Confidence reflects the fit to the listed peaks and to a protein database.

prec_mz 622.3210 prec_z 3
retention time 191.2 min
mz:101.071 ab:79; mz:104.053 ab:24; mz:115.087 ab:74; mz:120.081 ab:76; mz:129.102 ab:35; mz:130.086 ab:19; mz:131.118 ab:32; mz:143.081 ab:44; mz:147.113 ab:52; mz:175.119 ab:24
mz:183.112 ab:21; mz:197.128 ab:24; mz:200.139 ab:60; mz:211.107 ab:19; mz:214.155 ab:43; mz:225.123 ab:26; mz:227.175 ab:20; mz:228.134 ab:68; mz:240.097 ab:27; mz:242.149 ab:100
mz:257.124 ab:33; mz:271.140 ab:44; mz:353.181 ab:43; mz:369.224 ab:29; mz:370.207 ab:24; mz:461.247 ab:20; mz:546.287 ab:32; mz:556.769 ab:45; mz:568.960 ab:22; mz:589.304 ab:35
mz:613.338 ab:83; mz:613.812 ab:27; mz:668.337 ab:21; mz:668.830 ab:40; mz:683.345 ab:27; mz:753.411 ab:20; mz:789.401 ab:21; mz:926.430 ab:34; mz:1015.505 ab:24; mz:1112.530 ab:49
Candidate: [Carbamyl]-VQQLQISVDQHGDNLK, 90%
Molecular formula: C78H129N25O28; Calculated mass: 1863.9439 Da; Precursor error: -1.5 ppm; Share of listed intensity explained: 42%; Protein: Keratin, type II cytoskeletal 4 (KRT4, P19013); Residues: 334-349; Protein's organism: Homo sapiens; Neutral mass: 1863.941 Da; Order taken from the database: Q3-I6, S7-V8, D9-Q10, G12-L15
Matched peaks:
101.07 → immonium Q
115.09 → a1+
147.11 → y1+
1112.53 → y10+
556.77 → y10++
143.08 → b1+
271.14 → b2+
668.83 → y12-NH3++
129.10 → y1-H2O+
926.43 → y8+
546.29 → y5+
683.35 → y6+
370.21 → internal-QQL
668.34 → y12-H2O++
789.40 → y14-NH3++
130.09 → y1-NH3+

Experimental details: The sample was obtained from Homo sapiens. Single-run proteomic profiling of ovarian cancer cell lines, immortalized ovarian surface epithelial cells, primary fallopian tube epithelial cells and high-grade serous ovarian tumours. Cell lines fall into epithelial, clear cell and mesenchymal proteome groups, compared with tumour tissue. Recorded for this sample: material: cell line; strain: PEO4. The digest was prepared with trypsin. Fragmentation type: HCD.